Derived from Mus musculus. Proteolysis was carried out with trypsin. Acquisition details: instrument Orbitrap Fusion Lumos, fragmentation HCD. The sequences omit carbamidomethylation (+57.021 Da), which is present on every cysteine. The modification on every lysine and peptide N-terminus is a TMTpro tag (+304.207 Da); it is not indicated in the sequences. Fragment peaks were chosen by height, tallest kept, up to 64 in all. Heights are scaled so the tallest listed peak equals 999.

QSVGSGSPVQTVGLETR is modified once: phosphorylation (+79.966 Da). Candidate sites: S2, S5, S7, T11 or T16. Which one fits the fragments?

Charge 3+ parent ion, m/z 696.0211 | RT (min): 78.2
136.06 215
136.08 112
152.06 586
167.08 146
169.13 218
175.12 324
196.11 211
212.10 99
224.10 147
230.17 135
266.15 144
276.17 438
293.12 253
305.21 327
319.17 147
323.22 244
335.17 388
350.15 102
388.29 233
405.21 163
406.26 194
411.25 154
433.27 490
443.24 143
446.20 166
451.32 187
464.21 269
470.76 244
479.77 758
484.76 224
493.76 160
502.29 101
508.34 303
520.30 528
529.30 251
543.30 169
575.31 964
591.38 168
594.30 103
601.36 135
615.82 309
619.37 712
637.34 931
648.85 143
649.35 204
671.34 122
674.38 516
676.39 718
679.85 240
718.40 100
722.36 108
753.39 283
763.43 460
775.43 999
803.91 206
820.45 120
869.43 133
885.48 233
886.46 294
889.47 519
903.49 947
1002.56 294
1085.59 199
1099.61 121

The site that agrees with b5 at 763.43 and b6 at 820.45 is S7 and not S5. There is a fit between y7 at 775.43, y8 at 903.49 and y9 at 1002.56 and S7, and none between y7 at 775.43, y8 at 903.49 and y9 at 1002.56 and T11. A modification at S7 accounts for b2 at 520.30, b3 at 619.37 and b4 at 676.39, whereas one at S2 does not. site: S7 | peptide: QSVGSGS(ph)PVQTVGLETR.

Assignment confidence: secure, 99%
Labelled peaks: 175.12 y1, 276.17 y2, 405.21 y3, 575.31 y5, 674.38 y6, 775.43 y7, 903.49 y8, 1002.56 y9, 1099.61 y10, 433.27 b1, 520.30 b2, 619.37 b3, 676.39 b4, 763.43 b5, 820.45 b6, 885.48 y8-H2O, 886.46 y8-NH3, 443.24 y8-H2O²⁺, 502.29 b2-H2O, 601.36 b3-H2O, 889.47 b7-H3PO4, 1085.59 b9-H3PO4, 591.38 a3, 305.21 tag ion